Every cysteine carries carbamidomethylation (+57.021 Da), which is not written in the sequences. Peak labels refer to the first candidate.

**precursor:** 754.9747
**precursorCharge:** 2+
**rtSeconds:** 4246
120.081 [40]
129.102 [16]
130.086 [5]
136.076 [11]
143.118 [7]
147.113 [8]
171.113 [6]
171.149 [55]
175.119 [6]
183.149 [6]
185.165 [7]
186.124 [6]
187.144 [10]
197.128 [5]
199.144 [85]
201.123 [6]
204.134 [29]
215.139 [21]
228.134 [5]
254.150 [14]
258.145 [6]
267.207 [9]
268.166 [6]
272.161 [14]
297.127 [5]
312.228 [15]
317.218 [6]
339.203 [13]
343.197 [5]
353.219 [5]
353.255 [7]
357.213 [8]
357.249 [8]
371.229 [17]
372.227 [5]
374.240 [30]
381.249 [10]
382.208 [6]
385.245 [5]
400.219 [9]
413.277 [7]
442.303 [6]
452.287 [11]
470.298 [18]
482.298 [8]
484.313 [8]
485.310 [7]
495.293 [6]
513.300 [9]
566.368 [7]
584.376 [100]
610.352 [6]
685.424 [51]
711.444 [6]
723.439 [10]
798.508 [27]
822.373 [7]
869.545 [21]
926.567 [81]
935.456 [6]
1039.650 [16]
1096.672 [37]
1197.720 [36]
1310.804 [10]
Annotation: {"584.376": "y6", "199.144": "b2", "926.567": "y10", "171.149": "a2", "685.424": "y7", "1096.672": "y12", "1197.720": "y13", "374.240": "y4", "204.134": "y2", "798.508": "y8", "215.139": "IT internal", "869.545": "y9", "470.298": "b5", "371.229": "VITG internal", "1039.650": "y11", "129.102": "y1-18", "312.228": "b3", "272.161": "ITG internal", "254.150": "ITG-18 internal", "452.287": "b5-18", "381.249": "PIGI internal", "1310.804": "y14", "187.144": "IT-28 internal", "147.113": "y1", "357.213": "y4-17", "413.277": "b4", "143.118": "GL-28 internal", "171.113": "GL internal", "317.218": "y3", "268.166": "PIG internal", "711.444": "b8", "442.303": "a5", "186.124": "y2-18", "197.128": "IT-18 internal", "343.197": "GAIT internal", "385.245": "ITGL internal", "228.134": "GLG internal", "130.086": "y1-17"}
Peptide: VVITGLGAITPIGIGK
Est. probability: 0.99
Other candidates: nothing close
Calculated mass: 1507.9338 Da | Precursor error: +0.7 ppm | Share of listed intensity explained: 78% | Bonds covered: 13 of 15 | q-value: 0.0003 | Observed mass: 1507.935 Da

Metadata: Cleavage enzyme: trypsin. Instrument = Orbitrap Exploris 480; fragmentation = HCD.